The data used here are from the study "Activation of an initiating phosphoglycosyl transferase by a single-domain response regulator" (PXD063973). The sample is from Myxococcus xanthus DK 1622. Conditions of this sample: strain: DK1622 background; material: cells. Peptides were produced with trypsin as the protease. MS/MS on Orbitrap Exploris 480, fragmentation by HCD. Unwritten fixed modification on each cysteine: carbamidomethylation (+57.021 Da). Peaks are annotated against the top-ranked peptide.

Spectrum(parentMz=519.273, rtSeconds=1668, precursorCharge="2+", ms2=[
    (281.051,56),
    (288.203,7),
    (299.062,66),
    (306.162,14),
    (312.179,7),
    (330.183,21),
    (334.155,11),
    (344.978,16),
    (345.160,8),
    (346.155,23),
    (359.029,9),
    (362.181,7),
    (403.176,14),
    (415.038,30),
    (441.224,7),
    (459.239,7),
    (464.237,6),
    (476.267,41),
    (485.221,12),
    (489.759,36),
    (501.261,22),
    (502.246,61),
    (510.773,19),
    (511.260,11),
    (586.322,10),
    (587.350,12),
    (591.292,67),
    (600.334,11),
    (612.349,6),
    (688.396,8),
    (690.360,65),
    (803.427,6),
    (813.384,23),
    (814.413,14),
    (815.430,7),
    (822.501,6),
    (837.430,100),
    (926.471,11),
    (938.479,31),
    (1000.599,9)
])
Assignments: y(2) +MR 306.162; y(4) +GL 476.267; y(5) +D 591.292; y(6) +V 690.360; y(7) +F 837.430; y(8) +T 938.479; y(4)-NH3 459.239; b(3)-H2O 330.183
Best candidate: VTFVDGLMR - 99%
PTMs: none
Theoretical neutral mass: 1036.5376 Da
Explained intensity: 38%
Bonds covered: 6 of 8
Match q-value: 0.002
Peptide ends: one end was not made by the enzyme